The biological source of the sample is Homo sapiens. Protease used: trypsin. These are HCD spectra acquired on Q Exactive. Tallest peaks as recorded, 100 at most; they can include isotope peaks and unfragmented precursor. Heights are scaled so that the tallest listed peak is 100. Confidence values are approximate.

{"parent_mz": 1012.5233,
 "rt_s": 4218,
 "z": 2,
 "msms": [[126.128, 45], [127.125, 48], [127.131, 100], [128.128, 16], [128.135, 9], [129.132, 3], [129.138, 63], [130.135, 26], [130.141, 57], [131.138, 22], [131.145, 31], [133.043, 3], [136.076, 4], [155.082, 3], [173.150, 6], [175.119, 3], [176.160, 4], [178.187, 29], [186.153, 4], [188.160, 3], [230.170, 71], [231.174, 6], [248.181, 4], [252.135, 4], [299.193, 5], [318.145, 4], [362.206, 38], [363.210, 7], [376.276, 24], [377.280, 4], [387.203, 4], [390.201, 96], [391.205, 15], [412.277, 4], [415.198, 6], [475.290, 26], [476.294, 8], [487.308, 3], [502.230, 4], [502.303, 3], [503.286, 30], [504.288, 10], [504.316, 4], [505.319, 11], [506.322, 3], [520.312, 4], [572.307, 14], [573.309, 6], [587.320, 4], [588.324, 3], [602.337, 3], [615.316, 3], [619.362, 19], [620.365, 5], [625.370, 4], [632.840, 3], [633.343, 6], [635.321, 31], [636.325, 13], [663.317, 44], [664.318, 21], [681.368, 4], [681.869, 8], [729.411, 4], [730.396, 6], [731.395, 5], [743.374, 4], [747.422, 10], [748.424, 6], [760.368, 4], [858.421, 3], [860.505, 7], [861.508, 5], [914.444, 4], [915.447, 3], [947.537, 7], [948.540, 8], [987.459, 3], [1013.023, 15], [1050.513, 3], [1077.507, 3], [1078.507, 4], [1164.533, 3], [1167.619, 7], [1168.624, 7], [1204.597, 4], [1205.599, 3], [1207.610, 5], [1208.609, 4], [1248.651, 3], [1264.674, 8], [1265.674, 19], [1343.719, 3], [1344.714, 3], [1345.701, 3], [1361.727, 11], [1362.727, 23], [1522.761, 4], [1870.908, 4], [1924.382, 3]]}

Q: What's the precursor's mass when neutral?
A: Evaluating 2 × (m/z − 1.00728) gives 2023.032 Da.

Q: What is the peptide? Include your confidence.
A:
1. (tmt)-C(cam)IC(cam)PPGYSLQNEK(tmt) 0.99

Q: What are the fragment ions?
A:
- 376.276: y1
- 505.319: y2
- 619.362: y3
- 747.422: y4
- 860.505: y5
- 947.537: y6
- 1167.619: y8
- 1264.674: y9
- 632.840: y9^2+
- 1361.727: y10
- 681.368: y10^2+
- 390.201: b1
- 503.286: b2
- 663.317: b3
- 760.368: b4
- 914.444: b6
- 1077.507: b7
- 1164.533: b8
- 487.308: y2-H2O
- 602.337: y3-NH3
- 729.411: y4-H2O
- 730.396: y4-NH3
- 1343.719: y10-H2O
- 362.206: a1
- 475.290: a2
- 635.321: a3
- 155.082: PG internal
- 252.135: PPG internal
- 318.145: PGY internal
- 415.198: PPGY internal
- 502.230: PPGYS internal
- 615.316: PPGYSL internal
- 133.043: C(cam) immonium
- 136.076: Y immonium
- 230.170: tag ion
- 126.128: reporter ion
- 127.125: reporter ion
- 127.131: reporter ion
- 128.128: reporter ion
- 128.135: reporter ion
- 129.132: reporter ion
- 129.138: reporter ion
- 130.135: reporter ion
- 130.141: reporter ion
- 131.138: reporter ion
- 131.145: reporter ion
- 231.174: tag ion isotope
- 363.210: a1 isotope
- 377.280: y1 isotope
- 391.205: b1 isotope
- 476.294: a2 isotope
- 504.288: b2 isotope
- 506.322: y2 isotope
- 620.365: y3 isotope
- 636.325: a3 isotope
- 664.318: b3 isotope
- 731.395: y4-NH3 isotope
- 748.424: y4 isotope
- 861.508: y5 isotope
- 915.447: b6 isotope
- 948.540: y6 isotope
- 1078.507: b7 isotope
- 1168.624: y8 isotope
- 1344.714: y10-H2O isotope

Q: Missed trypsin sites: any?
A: Missed sites: 0.

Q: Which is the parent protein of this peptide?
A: Fibrillin-1 (FBN1, P35555), residues 1998 to 2010.